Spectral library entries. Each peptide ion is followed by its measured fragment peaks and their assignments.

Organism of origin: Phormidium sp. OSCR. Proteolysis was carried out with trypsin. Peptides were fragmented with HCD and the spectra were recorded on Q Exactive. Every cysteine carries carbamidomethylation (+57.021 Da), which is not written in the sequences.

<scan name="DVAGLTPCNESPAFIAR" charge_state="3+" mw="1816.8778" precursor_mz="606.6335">
<mz>127.086 133.043 136.075 141.102 142.086 169.097 171.112 175.119 181.096 185.092 187.108 187.125 187.144 197.129 199.180 215.102 215.138 226.083 230.095 242.150 244.093 246.156 247.146 256.129 258.090 272.161 275.080 283.165 286.138 316.165 325.186 337.702 343.160 343.198 354.202 359.240 360.229 372.134 428.251 456.246 473.181 501.176 506.309 512.276 528.310 539.282 557.294 570.202 571.187 577.345 588.207 602.225 622.794 631.303 674.398 681.827 682.319 689.253 761.431 890.462 891.479 1004.512 1164.550 1261.606</mz>
<RelativeIntensity>6 6 3 7 7 8 8 15 2 2 100 2 2 2 2 37 3 2 9 6 5 8 5 7 16 6 3 2 9 3 6 17 14 8 2 6 8 9 8 8 6 17 21 2 5 2 8 2 2 14 8 6 3 14 82 2 2 2 38 10 3 16 6 13</RelativeIntensity>
<assignment>"" "immonium C(cam)" "" "internal PA-CO" "" "internal PA" "internal VA" "y1+" "" "internal SP" "a2+" "" "internal LT-CO" "internal LT-H2O" "" "b2+" "internal LT" "internal NE-H2O" "internal PC-CO" "internal AGL" "internal NE" "y2+" "" "internal SPA" "internal PC" "internal GLT" "internal CN" "" "b3+" "internal PAF" "" "y6++" "b4+" "internal AGLT" "" "y3+" "" "internal PCN" "a5+" "b5+" "internal TPCN" "internal PCNE" "y4+" "" "" "b6-H2O+" "b6+" "" "" "y5+" "internal PCNES" "" "y11-NH3++" "y11++" "y6+" "y12++" "" "" "y7+" "" "" "y9+" "y10+" "y11+"</assignment>
</scan>
Confidence: confident

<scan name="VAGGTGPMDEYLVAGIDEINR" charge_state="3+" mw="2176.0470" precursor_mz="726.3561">
<mz>171.113 175.119 185.165 187.144 197.128 213.160 215.138 228.134 229.118 242.150 245.077 249.160 269.125 272.135 277.154 289.161 344.126 357.176 358.163 368.193 401.148 402.246 412.256 415.180 425.213 458.199 473.170 513.276 514.271 531.289 539.727 596.273 598.232 629.289 646.315 653.305 669.271 687.278 759.399 768.340 786.343 798.307 799.411 816.421 870.440 887.458 890.335 897.373 915.385 961.375 979.391 986.526 1003.413 1042.426 1050.461 1060.440 1074.461 1078.451 1092.474 1099.610 1102.486 1155.517 1173.524 1191.534</mz>
<RelativeIntensity>11 13 6 3 2 4 3 5 2 2 7 2 2 5 2 9 3 2 2 4 2 14 3 2 2 2 2 4 2 29 5 2 2 2 48 3 2 2 19 2 4 2 4 100 3 75 2 11 21 2 2 30 3 5 2 22 3 23 2 7 2 3 16 14</RelativeIntensity>
<assignment>"b2+" "y1+" "internal LV-CO" "" "" "internal LV" "" "b3+" "internal ID" "internal AGI" "internal DE" "internal YL-CO" "" "y2-NH3+" "internal YL" "y2+" "internal PMD" "internal EIN" "internal IDE" "b5-H2O+" "internal GPMD" "y3+" "" "internal GIDE" "b6-H2O+" "" "internal PMDE" "y4-H2O+" "" "y4+" "" "" "" "y5-NH3+" "y5+" "b8-H2O+" "" "" "y6+" "b9-H2O+" "b9+" "" "" "y7+" "" "y8+" "" "b10-H2O+" "b10+" "" "" "y9+" "" "" "a11+" "b11-H2O+" "" "b11+" "" "y10+" "" "" "b12-H2O+" "b12+"</assignment>
</scan>
Confidence: confident

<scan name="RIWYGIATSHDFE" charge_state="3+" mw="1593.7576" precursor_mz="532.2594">
<mz>110.071 120.081 129.102 130.050 136.076 143.118 147.113 148.060 159.091 162.091 173.128 175.119 187.071 187.144 197.128 201.123 207.113 213.086 215.139 225.098 231.170 233.166 234.167 235.104 244.165 248.106 253.093 261.158 284.160 296.173 302.171 304.162 326.145 340.124 344.240 369.249 383.191 392.773 397.244 441.173 456.272 478.797 512.207 519.289 547.216 571.317 580.842 588.240 619.338 625.401 634.241 638.354 648.359 659.272 667.305 676.356 681.872 725.384 735.293 761.444 788.320 789.442 806.330 860.475</mz>
<RelativeIntensity>20 100 18 9 25 12 6 14 6 6 15 23 6 16 7 19 16 6 27 10 11 25 9 7 25 8 13 6 33 20 31 8 5 7 5 9 5 9 28 10 8 5 10 7 11 7 22 5 9 6 7 5 12 6 8 86 20 17 10 19 6 18 18 5</RelativeIntensity>
<assignment>"immonium H" "immonium F" "" "y1-H2O+" "immonium Y" "" "" "y1+" "immonium W" "" "" "" "" "" "" "" "" "" "" "" "" "" "" "" "" "" "" "" "" "" "" "" "internal TSH" "internal SHD" "" "" "" "" "" "internal TSHD" "b3+" "" "" "" "y4+" "" "" "" "b4+" "" "y5+" "" "a5+" "" "" "b5+" "" "" "y6+" "a6+" "y7-H2O+" "b6+" "y7+" "b7+"</assignment>
</scan>
Confidence: confident

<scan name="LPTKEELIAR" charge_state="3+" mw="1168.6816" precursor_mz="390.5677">
<mz>84.045 84.081 86.097 87.056 96.909 101.071 102.055 106.050 110.072 115.087 120.081 129.066 129.102 132.102 136.076 138.091 143.117 147.113 149.023 158.092 171.113 175.119 183.113 183.149 185.164 187.144 189.087 199.108 201.123 207.097 209.055 215.139 230.150 235.108 240.134 243.134 246.156 249.159 280.129 288.203 310.175 317.148 335.692 352.873 359.240 375.235 417.243 429.753 472.325 480.279 501.217 504.262 518.244 528.805 535.269 537.303 551.321 601.369 627.341 648.336 666.342 730.409 858.502 959.545</mz>
<RelativeIntensity>17 15 100 2 3 3 5 4 3 2 18 2 28 5 12 4 4 4 3 3 7 18 5 3 3 3 3 5 4 3 3 7 4 2 3 3 7 2 19 7 3 3 3 5 11 3 2 4 5 6 3 2 3 10 2 7 2 7 3 2 12 15 6 3</RelativeIntensity>
<assignment>"immonium E-H2O" "immonium K-NH3" "immonium L/I" "" "" "" "immonium E" "" "" "" "" "" "" "" "" "" "" "" "" "y1-NH3+" "internal PT-CO" "y1+" "" "a2+" "" "" "" "internal PT" "" "" "" "internal EL-CO" "internal TK" "" "" "internal EL" "y2+" "" "" "" "" "" "" "y9+++" "y3+" "" "" "y7++" "y4+" "y8++" "" "" "" "y9++" "" "" "b5-H2O+" "y5+" "" "" "" "y6+" "y7+" "y8+"</assignment>
</scan>
Confidence: confident

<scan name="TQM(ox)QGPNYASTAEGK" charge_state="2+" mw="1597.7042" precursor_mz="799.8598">
<mz>119.081 129.102 195.077 201.361 204.134 222.874 230.113 276.100 394.177 404.211 592.292 663.330 685.821 768.362 826.389 902.347 1037.493 1094.514 1132.272</mz>
<RelativeIntensity>16 18 16 11 61 11 99 27 16 16 29 29 13 18 20 13 53 100 15</RelativeIntensity>
<assignment>"" "y1-H2O+" "" "" "y2+" "" "b2+" "internal QM(ox)" "" "y4+" "y6+" "y7+" "" "" "y8+" "" "y10+" "y11+" ""</assignment>
</scan>
Confidence: confident

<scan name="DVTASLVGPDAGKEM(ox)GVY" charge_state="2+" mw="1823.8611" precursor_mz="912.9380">
<mz>129.102 136.076 173.092 175.119 182.081 187.108 201.124 215.103 242.114 254.149 260.125 298.139 304.132 316.150 355.198 369.176 387.188 397.209 438.197 452.216 454.275 456.208 469.242 470.225 472.281 474.219 480.246 526.260 541.299 551.282 559.307 569.292 587.304 618.289 625.333 655.303 668.364 669.379 686.369 689.325 738.345 799.363 802.341 837.411 849.349 859.364 870.401 873.415 894.431 901.407 930.435 958.428 965.942 966.473 1018.479 1057.499 1075.505 1082.480 1121.501 1139.502 1174.573 1238.570 1264.607 1438.675</mz>
<RelativeIntensity>11 8 8 7 9 23 11 21 14 14 7 36 8 22 12 39 16 14 14 8 10 41 7 9 10 26 26 14 8 48 7 48 27 11 8 11 17 7 16 9 7 14 12 11 9 12 19 7 20 20 16 41 8 8 12 18 27 44 7 100 14 38 16 9</RelativeIntensity>
<assignment>"" "immonium Y" "internal TA" "" "y1+" "a2+" "internal VT" "b2+" "internal TAS-H2O" "internal VGP" "internal TAS" "b3-H2O+" "internal M(ox)GV" "b3+" "" "b4-H2O+" "b4+" "" "" "" "" "b5-H2O+" "internal PDAGK" "" "" "b5+" "" "" "" "" "a6+" "b6-H2O+" "b6+" "" "" "" "b7-H2O+" "" "b7+" "" "" "y7+" "" "" "" "" "y8+" "" "" "" "" "" "" "" "y10-CH4SO+" "" "y11-CH4SO+" "y10+" "y11-H2O+" "y11+" "y12-CH4SO+" "y12+" "" "y14+"</assignment>
</scan>
Confidence: confident